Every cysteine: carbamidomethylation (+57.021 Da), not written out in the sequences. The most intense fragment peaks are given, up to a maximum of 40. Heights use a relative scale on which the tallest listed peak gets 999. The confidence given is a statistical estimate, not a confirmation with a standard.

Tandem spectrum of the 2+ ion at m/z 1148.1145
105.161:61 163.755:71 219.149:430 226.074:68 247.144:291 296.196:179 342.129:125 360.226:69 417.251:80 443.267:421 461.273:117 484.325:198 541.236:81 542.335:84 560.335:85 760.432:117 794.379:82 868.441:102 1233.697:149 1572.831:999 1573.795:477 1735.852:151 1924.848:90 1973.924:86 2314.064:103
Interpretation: FVLTVYPADDTISIFEPVIR, probability 90%
Mods: none; Source protein: DM10 domain-containing protein (Tb11.47.0006, Q387A9); Protein's organism: Trypanosoma brucei
Assigned peaks: y4 = 484.325 | y6 = 760.432 | y14 = 1572.831 | y15 = 1735.852 | y15(2+) = 868.441 | b2 = 247.144 | b3 = 360.226 | b4 = 461.273 | b5 = 560.335 | b4-H2O = 443.267 | b5-H2O = 542.335 | a2 = 219.149

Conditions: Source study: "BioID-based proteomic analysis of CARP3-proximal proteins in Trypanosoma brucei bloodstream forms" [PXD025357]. Organism: Trypanosoma brucei. Experimental condition: material: cells; time: bloodstream form. Proteolytic enzyme: trypsin. Spectra were acquired on Q Exactive. Charge deconvolution was applied to those fragments whose charge was readable.